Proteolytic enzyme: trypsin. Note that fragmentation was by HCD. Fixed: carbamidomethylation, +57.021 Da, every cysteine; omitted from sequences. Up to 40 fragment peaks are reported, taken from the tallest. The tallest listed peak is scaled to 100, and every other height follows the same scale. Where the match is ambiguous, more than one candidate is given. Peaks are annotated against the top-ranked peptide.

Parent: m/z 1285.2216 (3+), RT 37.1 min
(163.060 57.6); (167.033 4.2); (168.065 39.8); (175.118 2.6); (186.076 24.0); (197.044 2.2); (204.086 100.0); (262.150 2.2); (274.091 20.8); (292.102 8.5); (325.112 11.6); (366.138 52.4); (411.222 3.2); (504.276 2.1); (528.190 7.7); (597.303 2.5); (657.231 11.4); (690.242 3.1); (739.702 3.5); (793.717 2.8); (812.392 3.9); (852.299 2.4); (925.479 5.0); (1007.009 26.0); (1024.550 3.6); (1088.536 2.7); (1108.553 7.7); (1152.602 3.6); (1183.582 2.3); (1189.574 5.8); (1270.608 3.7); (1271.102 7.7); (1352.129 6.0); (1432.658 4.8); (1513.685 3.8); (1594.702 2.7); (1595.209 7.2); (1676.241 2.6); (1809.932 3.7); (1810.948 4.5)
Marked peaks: 168.065 -> HexNAc-2H2O oxonium | 186.076 -> HexNAc-H2O oxonium | 204.086 -> HexNAc oxonium | 274.091 -> NeuAc-H2O oxonium | 292.102 -> NeuAc oxonium | 366.138 -> HexHexNAc oxonium | 411.222 -> y3 | 528.190 -> Hex2HexNAc oxonium | 597.303 -> y4 | 657.231 -> HexHexNAcNeuAc oxonium | 812.392 -> y6 | 925.479 -> y7 | 1007.009 -> Y1^2 | 1024.550 -> y8 | 1108.553 -> Y2^2 | 1152.602 -> y9 | 1189.574 -> Y3^2 | 1270.608 -> Y4^2 | 1271.102 -> Y4^2 M+1 | 1809.932 -> Y0 | 1810.948 -> Y0 M+1
ID: LNDTTLQVLNTWYTK with an N-glycan of about 2044 Da, composition not settled
Posterior probability: 90%
Close rivals: -
Precursor neutral mass: 3852.643 Da